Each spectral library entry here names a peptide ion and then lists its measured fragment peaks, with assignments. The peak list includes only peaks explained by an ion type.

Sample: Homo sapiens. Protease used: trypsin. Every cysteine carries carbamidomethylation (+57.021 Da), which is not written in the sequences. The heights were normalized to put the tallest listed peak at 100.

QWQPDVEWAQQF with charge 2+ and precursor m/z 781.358
276.136	92	y2-H2O
294.146	52	y2
405.175	100	y3-NH3
422.202	65	y3
426.178	49	b3-NH3
443.201	44	b3
493.238	46	y4
754.354	38	b6
865.385	39	b7-H2O
883.388	38	b7
1069.474	49	b8
Reliability: secure